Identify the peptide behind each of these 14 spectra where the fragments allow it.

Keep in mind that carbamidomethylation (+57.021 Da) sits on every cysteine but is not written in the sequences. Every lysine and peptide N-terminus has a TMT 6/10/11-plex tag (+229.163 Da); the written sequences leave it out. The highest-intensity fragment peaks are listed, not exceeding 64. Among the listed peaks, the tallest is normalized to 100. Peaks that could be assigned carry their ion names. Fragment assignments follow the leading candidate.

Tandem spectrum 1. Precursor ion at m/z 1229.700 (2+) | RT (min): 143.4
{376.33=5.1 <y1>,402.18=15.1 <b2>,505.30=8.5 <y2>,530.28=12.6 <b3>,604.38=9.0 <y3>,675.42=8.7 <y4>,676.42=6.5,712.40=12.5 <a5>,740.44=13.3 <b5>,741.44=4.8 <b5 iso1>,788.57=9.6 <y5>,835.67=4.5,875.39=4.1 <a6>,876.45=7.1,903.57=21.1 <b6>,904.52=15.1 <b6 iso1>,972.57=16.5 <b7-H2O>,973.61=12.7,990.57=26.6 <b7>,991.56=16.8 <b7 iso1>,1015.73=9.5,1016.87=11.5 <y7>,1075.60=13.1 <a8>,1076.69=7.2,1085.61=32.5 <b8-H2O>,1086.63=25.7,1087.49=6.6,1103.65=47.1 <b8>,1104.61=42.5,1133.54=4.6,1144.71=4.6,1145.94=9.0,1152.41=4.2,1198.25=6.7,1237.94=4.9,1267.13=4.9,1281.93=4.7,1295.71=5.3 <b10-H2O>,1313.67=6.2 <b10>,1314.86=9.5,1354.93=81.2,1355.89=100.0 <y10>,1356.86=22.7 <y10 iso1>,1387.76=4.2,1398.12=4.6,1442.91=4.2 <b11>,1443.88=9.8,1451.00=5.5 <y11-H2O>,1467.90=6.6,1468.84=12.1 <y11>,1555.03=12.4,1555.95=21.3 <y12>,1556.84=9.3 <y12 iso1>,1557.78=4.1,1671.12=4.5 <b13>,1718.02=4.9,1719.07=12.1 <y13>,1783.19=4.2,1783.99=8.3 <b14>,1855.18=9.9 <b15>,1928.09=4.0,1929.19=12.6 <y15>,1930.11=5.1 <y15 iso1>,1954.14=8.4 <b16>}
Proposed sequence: GDQPLYSIPIEN[+0.9840]ILAVEK
Match confidence: 0.70
Could also be: nothing close
Measured neutral mass: 2457.385 Da

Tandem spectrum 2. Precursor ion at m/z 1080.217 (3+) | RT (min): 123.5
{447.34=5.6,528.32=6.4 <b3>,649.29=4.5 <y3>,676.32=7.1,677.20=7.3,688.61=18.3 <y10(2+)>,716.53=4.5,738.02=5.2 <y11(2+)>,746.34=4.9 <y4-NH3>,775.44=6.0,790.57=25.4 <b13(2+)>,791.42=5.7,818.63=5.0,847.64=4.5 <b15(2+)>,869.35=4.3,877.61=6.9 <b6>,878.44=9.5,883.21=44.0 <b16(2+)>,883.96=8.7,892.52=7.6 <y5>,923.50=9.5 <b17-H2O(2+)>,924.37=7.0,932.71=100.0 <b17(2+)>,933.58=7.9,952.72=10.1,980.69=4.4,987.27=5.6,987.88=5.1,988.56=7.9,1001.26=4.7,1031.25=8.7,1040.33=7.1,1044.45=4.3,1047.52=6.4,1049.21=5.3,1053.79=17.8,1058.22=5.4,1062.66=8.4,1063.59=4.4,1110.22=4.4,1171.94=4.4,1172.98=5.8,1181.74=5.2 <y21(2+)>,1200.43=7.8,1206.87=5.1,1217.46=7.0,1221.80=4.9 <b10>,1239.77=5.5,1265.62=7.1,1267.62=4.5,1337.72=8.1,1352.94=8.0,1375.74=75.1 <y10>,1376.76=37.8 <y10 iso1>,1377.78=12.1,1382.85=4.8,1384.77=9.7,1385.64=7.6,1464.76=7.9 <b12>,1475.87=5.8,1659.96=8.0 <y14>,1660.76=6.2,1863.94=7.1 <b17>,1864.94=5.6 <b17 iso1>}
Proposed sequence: GLQHLVSGAEDQN[+0.9840]GGAVPSGLEENLCK
Match confidence: 0.80
Could also be: nothing close
Measured neutral mass: 3237.629 Da

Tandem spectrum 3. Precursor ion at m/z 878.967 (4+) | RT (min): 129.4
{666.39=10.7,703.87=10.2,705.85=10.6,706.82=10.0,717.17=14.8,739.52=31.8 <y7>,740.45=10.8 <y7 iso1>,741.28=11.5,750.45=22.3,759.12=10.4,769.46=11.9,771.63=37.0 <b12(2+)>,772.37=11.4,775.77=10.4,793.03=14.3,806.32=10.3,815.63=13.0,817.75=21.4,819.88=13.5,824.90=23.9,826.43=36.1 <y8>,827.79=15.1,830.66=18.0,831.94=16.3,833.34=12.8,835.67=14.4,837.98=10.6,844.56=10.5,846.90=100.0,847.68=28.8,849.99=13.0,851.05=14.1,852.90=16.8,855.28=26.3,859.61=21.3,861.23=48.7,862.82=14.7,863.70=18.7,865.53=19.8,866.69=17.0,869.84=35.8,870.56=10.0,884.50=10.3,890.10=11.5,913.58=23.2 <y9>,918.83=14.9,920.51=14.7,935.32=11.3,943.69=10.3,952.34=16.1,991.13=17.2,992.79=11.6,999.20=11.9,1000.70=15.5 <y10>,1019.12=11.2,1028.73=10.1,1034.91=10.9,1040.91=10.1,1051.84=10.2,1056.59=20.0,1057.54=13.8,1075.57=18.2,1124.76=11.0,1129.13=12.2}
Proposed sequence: SHPSLSTTNQQMSPIIQSVGSTSSSPALLGIR with an M+2 precursor
Match confidence: 0.65
Could also be: nothing close
Measured neutral mass: 3511.839 Da (M+2 peak)

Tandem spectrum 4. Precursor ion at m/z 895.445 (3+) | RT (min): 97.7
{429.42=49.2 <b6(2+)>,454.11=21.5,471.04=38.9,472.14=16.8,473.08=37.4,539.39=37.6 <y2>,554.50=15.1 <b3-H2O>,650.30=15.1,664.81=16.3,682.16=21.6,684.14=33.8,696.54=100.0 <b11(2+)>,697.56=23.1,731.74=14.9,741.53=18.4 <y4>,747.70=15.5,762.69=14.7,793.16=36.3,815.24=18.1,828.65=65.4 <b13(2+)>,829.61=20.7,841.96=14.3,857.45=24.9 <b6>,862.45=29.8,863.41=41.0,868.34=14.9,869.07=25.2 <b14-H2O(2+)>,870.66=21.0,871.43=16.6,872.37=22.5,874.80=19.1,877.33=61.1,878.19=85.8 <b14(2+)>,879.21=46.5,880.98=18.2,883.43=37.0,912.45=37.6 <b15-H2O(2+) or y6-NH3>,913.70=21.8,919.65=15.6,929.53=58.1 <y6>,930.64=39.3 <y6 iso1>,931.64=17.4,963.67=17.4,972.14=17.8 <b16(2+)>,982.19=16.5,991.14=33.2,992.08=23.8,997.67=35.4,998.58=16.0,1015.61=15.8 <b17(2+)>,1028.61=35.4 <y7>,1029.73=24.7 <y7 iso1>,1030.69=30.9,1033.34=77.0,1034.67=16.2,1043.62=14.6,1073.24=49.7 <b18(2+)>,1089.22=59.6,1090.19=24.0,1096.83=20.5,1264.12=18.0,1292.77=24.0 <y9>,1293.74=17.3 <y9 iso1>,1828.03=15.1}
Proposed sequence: REGGIDYQAGDTYVSTSDYK with an M+1 precursor
Match confidence: 0.85
Could also be: nothing close
Mods: only the fixed ones | Formula: C111[13C]8H181N27[15N]2O41 | Measured neutral mass: 2683.313 Da (M+1 peak)

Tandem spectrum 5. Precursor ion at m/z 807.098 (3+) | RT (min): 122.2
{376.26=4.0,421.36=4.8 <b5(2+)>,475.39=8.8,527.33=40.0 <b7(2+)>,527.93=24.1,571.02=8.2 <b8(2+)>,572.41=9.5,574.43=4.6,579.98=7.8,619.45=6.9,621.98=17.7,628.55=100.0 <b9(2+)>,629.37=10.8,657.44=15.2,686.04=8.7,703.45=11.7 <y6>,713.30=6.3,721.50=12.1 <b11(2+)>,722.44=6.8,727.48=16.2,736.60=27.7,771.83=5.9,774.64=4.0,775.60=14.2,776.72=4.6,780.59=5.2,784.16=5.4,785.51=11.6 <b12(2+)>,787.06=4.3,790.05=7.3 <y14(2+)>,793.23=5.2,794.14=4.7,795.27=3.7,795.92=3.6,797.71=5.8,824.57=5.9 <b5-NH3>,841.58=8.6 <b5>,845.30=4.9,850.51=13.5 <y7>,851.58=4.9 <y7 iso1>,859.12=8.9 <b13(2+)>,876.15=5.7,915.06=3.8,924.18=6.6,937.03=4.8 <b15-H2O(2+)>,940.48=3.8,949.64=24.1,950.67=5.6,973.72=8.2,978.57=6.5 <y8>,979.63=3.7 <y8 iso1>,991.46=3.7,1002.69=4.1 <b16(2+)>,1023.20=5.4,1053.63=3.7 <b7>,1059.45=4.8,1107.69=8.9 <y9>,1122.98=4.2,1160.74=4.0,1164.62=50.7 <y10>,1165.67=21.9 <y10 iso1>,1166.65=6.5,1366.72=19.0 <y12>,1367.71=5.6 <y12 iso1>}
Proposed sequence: RLQITPDSN[+0.9840]GEQFSSLIQR
Match confidence: 0.98
Could also be: nothing close
Mods: deamidation on N9 | Formula: C101[13C]4H172N29[15N]O35 | Measured neutral mass: 2418.272 Da

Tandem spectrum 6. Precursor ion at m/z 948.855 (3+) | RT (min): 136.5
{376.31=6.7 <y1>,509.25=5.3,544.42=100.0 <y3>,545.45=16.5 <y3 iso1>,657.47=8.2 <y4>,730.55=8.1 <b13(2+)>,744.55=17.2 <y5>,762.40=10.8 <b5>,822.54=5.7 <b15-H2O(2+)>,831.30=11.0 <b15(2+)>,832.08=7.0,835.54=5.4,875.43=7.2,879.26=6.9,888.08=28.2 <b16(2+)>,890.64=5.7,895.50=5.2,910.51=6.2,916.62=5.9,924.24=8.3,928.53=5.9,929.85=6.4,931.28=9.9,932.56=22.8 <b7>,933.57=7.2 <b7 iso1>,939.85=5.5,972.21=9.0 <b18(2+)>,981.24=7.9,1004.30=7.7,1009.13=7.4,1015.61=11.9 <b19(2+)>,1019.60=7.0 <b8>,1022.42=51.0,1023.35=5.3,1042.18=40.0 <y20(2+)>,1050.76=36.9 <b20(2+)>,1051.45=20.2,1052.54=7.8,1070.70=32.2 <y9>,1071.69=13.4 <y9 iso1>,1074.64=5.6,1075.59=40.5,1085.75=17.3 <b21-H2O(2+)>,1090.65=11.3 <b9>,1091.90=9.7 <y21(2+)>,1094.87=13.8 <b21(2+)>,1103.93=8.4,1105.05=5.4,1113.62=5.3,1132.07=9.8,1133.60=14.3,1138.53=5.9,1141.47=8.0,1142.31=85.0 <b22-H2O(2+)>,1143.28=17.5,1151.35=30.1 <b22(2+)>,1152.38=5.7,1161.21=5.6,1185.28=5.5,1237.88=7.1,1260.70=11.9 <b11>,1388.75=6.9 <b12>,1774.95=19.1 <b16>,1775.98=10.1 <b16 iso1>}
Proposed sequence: NFGDVGLSAGLQASDLPASASLPAK
Match confidence: 0.99
Could also be: nothing close
Mods: only the fixed ones | Formula: C120[13C]8H208N30[15N]2O40 | Measured neutral mass: 2843.543 Da | Peptide ends: one end was not made by the enzyme

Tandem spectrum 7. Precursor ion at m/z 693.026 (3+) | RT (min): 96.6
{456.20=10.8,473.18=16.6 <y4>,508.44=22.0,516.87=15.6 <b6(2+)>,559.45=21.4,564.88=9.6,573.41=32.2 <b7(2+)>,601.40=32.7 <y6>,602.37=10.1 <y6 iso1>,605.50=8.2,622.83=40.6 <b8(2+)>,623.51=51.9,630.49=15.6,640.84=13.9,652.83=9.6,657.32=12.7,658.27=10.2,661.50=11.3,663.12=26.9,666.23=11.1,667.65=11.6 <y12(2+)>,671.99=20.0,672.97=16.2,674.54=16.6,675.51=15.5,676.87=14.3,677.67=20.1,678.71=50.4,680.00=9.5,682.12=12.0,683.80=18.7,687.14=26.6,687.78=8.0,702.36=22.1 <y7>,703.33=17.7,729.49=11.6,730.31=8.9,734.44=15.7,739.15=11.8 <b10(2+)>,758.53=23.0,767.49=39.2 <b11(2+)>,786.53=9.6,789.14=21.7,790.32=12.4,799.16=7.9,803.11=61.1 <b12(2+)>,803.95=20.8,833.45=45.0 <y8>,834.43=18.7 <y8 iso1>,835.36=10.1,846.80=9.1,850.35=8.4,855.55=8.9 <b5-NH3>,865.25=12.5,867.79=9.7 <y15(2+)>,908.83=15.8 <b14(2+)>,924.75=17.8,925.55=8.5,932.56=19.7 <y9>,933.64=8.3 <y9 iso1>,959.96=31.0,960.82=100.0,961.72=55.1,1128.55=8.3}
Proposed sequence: NFRPQCLVMTGAPNSR
Match confidence: 0.99
Could also be: nothing close
Mods: only the fixed ones | Formula: C85[13C]4H146N27[15N]O25S2 | Measured neutral mass: 2076.056 Da

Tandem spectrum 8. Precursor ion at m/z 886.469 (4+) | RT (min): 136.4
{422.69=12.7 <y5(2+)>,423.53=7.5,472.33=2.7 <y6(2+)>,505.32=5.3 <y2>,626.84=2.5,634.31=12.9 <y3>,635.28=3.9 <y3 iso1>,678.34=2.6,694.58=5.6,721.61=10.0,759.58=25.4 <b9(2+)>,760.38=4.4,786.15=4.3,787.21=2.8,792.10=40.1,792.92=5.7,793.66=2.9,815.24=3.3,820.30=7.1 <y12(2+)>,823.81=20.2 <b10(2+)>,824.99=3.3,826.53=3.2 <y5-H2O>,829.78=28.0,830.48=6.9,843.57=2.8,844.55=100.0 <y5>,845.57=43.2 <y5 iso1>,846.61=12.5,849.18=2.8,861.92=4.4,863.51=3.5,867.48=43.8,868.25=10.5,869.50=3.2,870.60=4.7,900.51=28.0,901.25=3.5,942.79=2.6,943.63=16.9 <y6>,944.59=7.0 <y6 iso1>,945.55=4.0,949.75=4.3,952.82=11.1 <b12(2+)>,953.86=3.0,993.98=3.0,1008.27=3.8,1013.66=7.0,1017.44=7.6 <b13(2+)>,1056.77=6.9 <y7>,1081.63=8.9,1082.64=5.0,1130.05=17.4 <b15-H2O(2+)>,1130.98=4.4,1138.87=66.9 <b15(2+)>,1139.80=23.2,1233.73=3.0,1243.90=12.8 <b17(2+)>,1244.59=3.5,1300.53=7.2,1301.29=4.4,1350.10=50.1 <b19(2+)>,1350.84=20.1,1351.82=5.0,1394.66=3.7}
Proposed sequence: LTEVQ[+0.9840]DDKEEEEEENPLLVPLEEK
Match confidence: 0.60
Could also be: LTEVQDDKEEEEEEN[+0.9840]PLLVPLEEK (prob. 0.20); LTEVQDDKEEEEEENPLLVPLEEK with an M+1 precursor (prob. 0.05)
Measured neutral mass: 3541.847 Da

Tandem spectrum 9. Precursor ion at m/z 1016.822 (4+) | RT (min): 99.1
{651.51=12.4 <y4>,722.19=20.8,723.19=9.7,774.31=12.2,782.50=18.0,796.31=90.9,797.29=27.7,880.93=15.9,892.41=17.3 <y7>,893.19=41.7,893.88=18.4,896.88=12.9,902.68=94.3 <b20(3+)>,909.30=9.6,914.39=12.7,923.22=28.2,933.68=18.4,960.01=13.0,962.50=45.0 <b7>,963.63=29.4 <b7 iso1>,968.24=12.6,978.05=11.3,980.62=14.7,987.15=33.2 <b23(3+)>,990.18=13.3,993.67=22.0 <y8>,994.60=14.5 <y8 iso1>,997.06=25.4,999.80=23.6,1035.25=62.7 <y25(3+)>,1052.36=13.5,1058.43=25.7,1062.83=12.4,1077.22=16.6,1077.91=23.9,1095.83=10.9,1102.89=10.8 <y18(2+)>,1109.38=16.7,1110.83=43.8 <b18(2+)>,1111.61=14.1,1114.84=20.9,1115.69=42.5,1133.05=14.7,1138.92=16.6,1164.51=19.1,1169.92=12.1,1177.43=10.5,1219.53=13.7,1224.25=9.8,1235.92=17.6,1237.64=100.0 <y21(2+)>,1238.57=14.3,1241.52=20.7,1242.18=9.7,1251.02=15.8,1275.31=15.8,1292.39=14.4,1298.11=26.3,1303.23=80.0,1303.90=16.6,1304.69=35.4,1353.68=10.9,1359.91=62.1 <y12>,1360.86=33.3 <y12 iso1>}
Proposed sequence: LSSTTQN[+0.9840]NTGKPATSSANQKPVGLTGLATSSK
Match confidence: 0.40
Could also be: LSSTTQNNTGKPATSSAN[+0.9840]QKPVGLTGLATSSK (prob. 0.35); LSSTTQ[+0.9840]NNTGKPATSSANQKPVGLTGLATSSK (prob. 0.10); LSSTTQNN[+0.9840]TGKPATSSANQKPVGLTGLATSSK (prob. 0.10)
The fragments leave the site open.
Measured neutral mass: 4063.259 Da

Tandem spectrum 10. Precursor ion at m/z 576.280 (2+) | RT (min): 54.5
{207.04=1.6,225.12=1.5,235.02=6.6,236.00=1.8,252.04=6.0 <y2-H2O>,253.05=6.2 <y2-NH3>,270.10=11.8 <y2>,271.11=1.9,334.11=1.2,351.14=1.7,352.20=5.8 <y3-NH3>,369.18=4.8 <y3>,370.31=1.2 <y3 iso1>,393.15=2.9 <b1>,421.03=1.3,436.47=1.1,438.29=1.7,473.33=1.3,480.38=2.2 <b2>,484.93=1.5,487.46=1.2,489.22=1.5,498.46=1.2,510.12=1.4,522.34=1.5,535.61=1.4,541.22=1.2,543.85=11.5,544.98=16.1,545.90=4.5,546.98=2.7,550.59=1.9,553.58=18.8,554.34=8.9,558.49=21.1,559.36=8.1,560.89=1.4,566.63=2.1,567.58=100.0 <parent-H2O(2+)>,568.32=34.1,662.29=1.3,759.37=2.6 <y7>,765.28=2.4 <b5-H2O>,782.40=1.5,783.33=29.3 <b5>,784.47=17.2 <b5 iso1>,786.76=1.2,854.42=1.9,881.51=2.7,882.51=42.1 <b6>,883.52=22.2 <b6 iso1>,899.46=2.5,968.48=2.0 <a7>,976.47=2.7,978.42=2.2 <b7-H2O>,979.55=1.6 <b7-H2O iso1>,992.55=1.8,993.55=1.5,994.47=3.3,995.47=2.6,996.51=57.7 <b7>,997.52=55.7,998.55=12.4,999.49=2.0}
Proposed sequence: YSSSEVNH
Match confidence: 0.99
Could also be: nothing close
Mods: only the fixed ones | Formula: C46[13C]4H75N12[15N]O18 | Measured neutral mass: 1150.545 Da | Peptide ends: one end was not made by the enzyme

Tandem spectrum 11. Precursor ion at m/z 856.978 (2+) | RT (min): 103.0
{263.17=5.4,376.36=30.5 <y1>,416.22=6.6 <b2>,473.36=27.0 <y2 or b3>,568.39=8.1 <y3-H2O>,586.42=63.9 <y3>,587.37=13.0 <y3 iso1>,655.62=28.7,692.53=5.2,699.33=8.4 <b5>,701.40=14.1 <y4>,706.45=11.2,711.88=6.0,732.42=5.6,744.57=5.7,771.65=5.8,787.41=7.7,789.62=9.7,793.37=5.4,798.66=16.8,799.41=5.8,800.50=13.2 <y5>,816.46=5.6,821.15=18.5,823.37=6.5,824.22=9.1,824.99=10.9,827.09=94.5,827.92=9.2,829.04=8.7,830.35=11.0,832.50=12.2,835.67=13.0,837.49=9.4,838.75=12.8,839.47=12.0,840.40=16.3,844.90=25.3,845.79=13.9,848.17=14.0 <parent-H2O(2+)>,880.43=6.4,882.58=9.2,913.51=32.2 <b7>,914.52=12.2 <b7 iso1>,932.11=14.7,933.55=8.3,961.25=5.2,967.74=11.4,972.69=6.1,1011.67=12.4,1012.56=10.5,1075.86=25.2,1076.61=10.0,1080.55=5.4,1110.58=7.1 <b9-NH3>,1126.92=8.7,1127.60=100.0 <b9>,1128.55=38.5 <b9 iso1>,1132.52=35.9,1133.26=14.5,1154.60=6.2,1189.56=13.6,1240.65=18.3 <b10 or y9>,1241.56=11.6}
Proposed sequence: GEGPEVDVN[+0.9840]LPK
Match confidence: 0.99
Could also be: nothing close
Mods: deamidation on N9 | Formula: C70[13C]8H127N15[15N]2O25 | Measured neutral mass: 1711.941 Da

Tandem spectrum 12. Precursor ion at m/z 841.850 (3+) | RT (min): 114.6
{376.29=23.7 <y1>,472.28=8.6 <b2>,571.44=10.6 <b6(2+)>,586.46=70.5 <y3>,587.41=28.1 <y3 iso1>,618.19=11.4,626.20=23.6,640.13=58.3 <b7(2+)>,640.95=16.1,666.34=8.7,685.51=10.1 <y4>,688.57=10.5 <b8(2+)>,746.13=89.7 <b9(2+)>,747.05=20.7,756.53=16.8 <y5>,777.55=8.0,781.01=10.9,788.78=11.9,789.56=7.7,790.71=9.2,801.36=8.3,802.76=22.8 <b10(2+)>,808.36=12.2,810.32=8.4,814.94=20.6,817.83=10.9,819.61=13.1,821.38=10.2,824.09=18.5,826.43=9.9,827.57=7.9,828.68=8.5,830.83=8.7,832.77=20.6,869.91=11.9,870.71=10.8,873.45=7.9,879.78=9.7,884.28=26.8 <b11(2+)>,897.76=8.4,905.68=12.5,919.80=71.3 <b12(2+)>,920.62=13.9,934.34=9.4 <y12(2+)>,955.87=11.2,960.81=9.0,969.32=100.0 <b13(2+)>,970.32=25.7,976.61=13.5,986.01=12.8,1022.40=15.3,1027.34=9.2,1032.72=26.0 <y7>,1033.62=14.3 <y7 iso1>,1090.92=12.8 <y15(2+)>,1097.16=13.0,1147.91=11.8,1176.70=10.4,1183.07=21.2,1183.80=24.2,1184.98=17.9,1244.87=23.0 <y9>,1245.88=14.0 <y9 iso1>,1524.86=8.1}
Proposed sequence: IEIAQKHPDIYAVPIK with an M+1 precursor
Match confidence: 0.99
Could also be: nothing close
Mods: only the fixed ones | Formula: C110[13C]12H199N24[15N]3O29 | Measured neutral mass: 2522.528 Da (M+1 peak)

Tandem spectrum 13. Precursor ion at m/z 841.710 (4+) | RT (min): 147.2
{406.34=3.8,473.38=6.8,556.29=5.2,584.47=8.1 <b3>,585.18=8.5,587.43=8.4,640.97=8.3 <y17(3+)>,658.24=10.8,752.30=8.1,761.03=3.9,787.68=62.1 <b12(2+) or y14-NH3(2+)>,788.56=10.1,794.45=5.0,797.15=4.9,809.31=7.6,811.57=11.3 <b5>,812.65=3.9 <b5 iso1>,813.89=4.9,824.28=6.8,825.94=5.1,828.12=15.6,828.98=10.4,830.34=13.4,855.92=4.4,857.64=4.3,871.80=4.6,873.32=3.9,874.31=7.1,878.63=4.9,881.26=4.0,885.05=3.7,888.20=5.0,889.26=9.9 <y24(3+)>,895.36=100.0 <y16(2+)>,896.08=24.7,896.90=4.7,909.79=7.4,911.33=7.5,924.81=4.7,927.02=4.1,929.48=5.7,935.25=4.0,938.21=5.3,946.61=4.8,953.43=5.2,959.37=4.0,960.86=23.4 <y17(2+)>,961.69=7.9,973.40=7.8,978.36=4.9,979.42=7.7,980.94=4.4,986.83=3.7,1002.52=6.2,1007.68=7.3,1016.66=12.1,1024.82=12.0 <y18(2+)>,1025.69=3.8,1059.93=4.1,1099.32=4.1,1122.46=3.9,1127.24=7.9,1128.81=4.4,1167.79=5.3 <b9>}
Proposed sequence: LLQNILDAGFQMPTPIQMQAIPVMLHGR with an M+2 precursor
Match confidence: 0.45
Could also be: nothing close
Measured neutral mass: 3362.811 Da (M+2 peak)

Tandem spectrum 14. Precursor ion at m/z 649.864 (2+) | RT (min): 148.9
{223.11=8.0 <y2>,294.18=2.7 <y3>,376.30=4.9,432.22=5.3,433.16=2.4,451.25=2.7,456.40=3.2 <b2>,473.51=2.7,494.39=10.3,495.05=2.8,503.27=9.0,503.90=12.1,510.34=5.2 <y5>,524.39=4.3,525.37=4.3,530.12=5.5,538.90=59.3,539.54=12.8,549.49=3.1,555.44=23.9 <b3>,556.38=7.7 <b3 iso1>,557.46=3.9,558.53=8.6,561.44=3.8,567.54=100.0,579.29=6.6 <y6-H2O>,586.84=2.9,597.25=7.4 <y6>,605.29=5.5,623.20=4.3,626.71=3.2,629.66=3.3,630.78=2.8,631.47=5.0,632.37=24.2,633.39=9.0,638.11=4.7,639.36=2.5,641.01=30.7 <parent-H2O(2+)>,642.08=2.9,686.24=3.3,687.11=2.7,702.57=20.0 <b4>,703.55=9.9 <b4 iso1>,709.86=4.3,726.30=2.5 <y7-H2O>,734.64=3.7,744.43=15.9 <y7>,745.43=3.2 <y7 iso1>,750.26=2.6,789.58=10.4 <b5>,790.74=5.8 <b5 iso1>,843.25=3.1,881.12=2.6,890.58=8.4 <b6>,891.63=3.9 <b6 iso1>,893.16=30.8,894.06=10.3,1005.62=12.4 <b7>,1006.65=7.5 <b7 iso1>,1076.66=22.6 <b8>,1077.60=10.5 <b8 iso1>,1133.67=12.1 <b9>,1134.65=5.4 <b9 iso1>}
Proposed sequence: LLVFSTDAGF
Match confidence: 0.99
Could also be: nothing close
Mods: only the fixed ones | Formula: C59[13C]4H96N11[15N]O17 | Measured neutral mass: 1297.713 Da | Peptide ends: one end was not made by the enzyme

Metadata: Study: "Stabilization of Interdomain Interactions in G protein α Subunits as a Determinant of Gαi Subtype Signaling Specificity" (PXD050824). The sample under study is from Homo sapiens. Protein digestion was performed with trypsin. Fragment spectra were generated by CID and measured on Orbitrap Fusion. The fragment scans are low resolution (about ±0.5 m/z).